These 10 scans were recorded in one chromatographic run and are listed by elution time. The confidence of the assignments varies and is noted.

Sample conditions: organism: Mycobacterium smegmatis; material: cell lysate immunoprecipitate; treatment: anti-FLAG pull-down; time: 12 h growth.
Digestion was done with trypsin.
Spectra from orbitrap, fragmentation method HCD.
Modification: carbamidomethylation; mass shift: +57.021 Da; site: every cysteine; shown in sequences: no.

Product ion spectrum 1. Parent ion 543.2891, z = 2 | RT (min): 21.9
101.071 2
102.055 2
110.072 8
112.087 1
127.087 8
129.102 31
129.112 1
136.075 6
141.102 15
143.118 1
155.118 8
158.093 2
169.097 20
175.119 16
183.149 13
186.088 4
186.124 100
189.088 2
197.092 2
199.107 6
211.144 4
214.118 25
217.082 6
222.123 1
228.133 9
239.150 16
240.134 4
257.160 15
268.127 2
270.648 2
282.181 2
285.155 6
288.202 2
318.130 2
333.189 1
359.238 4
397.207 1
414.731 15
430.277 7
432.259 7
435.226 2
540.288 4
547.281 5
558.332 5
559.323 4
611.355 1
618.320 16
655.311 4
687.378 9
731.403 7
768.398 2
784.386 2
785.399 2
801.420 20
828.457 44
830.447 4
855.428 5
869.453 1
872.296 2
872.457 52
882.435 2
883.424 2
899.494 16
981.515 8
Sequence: NVANQ[+0.9840]QAALR
How sure: 65%
Could also be: NVANQQ[+0.9840]AALR (confidence 35%)
Peaks accounted for (top candidate): 186.124 [a2] | 872.457 [y8] | 214.118 [b2] | 801.420 [y7] | 175.119 [y1] | 257.160 [a3] | 687.378 [y6] | 430.277 [y4] | 285.155 [b3] | 558.332 [y5] | 855.428 [y8-NH3] | 186.088 [internal-AN] | 359.238 [y3] | 288.202 [y2] | 197.092 [b2-NH3] | 101.071 [imm. Q] | 784.386 [y7-NH3] | 158.093 [y1-NH3] | 268.127 [b3-NH3] | 112.087 [imm. R-NH3] | 129.112 [imm. R]

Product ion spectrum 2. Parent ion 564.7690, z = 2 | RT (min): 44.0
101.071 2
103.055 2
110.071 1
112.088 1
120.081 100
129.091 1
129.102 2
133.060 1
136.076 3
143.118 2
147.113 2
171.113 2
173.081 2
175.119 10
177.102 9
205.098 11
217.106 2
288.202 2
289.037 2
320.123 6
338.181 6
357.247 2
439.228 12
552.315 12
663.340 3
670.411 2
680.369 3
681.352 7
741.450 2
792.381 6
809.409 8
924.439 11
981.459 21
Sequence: FGDQQ[+0.9840]LTYR
How sure: 85%
Could also be: FGDQ[+0.9840]QLTYR (confidence 10%)
Calculated monoisotopic mass: 1127.5247 Da; Intensity explained: 88%
Peaks accounted for (top candidate): 120.081 [imm. F] | 981.459 [y8] | 552.315 [y4] | 439.228 [y3] | 924.439 [y7] | 205.098 [b2] | 175.119 [y1] | 177.102 [a2] | 809.409 [y6] | 681.352 [y5] | 338.181 [y2] | 792.381 [y6-NH3] | 320.123 [b3] | 663.340 [y5-H2O] | 136.076 [imm. Y] | 101.071 [imm. Q] | 112.088 [imm. R-NH3]

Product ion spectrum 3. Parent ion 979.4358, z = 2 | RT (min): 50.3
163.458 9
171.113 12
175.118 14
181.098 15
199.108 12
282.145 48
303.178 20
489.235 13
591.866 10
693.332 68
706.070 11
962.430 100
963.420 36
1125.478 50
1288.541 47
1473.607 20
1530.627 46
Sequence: PTTQGGQYYGPDGFGEQR
How sure: 90%
Calculated monoisotopic mass: 1956.8602 Da; Intensity explained: 75%
Peaks accounted for: 962.430 [y9] | 693.332 [y6] | 1125.478 [y10] | 282.145 [b3-H2O] | 1288.541 [y11] | 303.178 [y2] | 181.098 [b2-H2O] | 175.118 [y1] | 489.235 [y4] | 199.108 [b2] | 171.113 [a2]

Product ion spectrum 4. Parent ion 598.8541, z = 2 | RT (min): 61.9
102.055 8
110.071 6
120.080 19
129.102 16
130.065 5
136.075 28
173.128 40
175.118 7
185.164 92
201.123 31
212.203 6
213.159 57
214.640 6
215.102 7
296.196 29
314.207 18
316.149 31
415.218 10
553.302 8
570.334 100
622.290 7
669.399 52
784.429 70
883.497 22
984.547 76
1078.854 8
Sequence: LVTVDVPVAGAR
How sure: 99%
Calculated monoisotopic mass: 1195.6925 Da; Intensity explained: 86%
Peaks accounted for: 570.334 [y6] | 185.164 [a2] | 984.547 [y10] | 784.429 [y8] | 213.159 [b2] | 669.399 [y7] | 173.128 [internal-VT-CO] | 316.149 [internal-TVD] | 201.123 [internal-VT] | 296.196 [b3-H2O] | 883.497 [y9] | 314.207 [b3] | 415.218 [internal-VTVD] | 553.302 [y6-NH3] | 215.102 [internal-VD] | 175.118 [y1]

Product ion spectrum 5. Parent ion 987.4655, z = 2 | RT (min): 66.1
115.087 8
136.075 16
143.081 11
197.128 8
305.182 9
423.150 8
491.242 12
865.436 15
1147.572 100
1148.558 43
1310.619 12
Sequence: AAVDSGYYPGQFQVGQ[+0.9840]TGK
How sure: 85%
Could also be: none of these (confidence 15%)
Calculated monoisotopic mass: 1972.9167 Da; Intensity explained: 79%
Peaks accounted for: 1147.572 [y11] | 136.075 [imm. Y] | 865.436 [y8] | 1310.619 [y12] | 491.242 [y5] | 143.081 [b2] | 305.182 [y3] | 423.150 [internal-DSGY] | 115.087 [a2]

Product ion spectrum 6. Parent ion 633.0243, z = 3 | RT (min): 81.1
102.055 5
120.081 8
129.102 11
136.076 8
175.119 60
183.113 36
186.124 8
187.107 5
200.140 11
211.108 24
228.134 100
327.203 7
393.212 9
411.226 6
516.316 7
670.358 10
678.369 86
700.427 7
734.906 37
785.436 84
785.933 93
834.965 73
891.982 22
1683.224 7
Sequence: LNVTLPARDSEIAILDR with an M+1 precursor
How sure: 99%
Calculated monoisotopic mass: 1895.0476 Da; Intensity explained: 86%
Peaks accounted for: 228.134 [b2] | 785.933 [y14++ M+1] | 678.369 [y12++] | 785.436 [y14++] | 834.965 [y15++] | 175.119 [y1] | 734.906 [y13++] | 211.108 [b2-NH3] | 891.982 [y16++] | 200.140 [a2] | 327.203 [b3] | 516.316 [y4] | 700.427 [y6] | 411.226 [b4-NH3] | 102.055 [imm. E]

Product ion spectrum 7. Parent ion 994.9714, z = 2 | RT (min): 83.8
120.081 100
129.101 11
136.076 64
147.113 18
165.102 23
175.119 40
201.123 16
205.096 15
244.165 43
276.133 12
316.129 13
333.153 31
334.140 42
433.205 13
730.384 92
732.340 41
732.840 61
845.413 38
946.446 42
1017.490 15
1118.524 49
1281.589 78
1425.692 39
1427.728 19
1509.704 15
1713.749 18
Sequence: FQGFEVYTATN[+0.9840]GAQALDR
How sure: 98%
Calculated monoisotopic mass: 1987.9276 Da; Intensity explained: 70%
Peaks accounted for: 120.081 [imm. F] | 730.384 [y7] | 1281.589 [y12] | 136.076 [imm. Y] | 1118.524 [y11] | 334.140 [internal-GFE] | 946.446 [y9] | 175.119 [y1] | 845.413 [y8] | 333.153 [b3] | 1017.490 [y10] | 1509.704 [y14] | 205.096 [internal-GF] | 316.129 [b3-NH3] | 433.205 [internal-GFEV] | 276.133 [b2]

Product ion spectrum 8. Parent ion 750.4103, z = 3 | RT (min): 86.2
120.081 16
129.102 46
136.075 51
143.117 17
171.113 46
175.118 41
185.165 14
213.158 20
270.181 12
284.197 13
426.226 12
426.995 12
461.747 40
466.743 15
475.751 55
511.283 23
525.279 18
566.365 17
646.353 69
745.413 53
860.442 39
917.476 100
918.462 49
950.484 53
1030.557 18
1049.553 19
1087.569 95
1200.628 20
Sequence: PGDEKPVGVAVLGLGN[+0.9840]VGSEVVR
How sure: 90%
Calculated monoisotopic mass: 2248.2063 Da; Intensity explained: 71%
Peaks accounted for: 917.476 [y9] | 1087.569 [y11] | 646.353 [y6] | 475.751 [b10++] | 950.484 [b10] | 745.413 [y7] | 171.113 [internal-VA] | 175.118 [y1] | 860.442 [y8] | 213.158 [internal-VL] | 1049.553 [b11] | 1030.557 [y10] | 525.279 [b11++] | 143.117 [internal-VA-CO] | 466.743 [b10-H2O++] | 185.165 [internal-VL-CO] | 284.197 [internal-AVL] | 270.181 [internal-VAV]

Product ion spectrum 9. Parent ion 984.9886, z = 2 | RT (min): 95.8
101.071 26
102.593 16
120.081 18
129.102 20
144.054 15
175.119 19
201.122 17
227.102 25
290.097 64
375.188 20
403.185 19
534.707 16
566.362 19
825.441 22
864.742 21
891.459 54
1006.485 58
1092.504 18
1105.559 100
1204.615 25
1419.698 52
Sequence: SSDLFSQVVN[+0.9840]SGPGSFLAR
How sure: 90%
Calculated monoisotopic mass: 1967.9589 Da; Intensity explained: 67%
Peaks accounted for: 1105.559 [y11] | 290.097 [b3] | 1006.485 [y10] | 891.459 [y9] | 1419.698 [y14] | 101.071 [imm. Q] | 1204.615 [y12] | 175.119 [y1] | 403.185 [b4] | 120.081 [imm. F]

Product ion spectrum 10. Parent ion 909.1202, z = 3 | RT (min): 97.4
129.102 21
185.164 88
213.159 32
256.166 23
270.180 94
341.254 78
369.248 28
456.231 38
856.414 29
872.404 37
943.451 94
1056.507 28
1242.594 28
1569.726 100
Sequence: VIGVVSN[+0.9840]GDTAAAPMVDAIATSLDSHGR
How sure: 90%
Calculated monoisotopic mass: 2724.3389 Da; Intensity explained: 74%
Peaks accounted for: 943.451 [y9] | 270.180 [b3] | 185.164 [a2] | 341.254 [a4] | 456.231 [y4] | 213.159 [b2] | 856.414 [y17++] | 1242.594 [y12] | 369.248 [b4] | 256.166 [internal-GVV]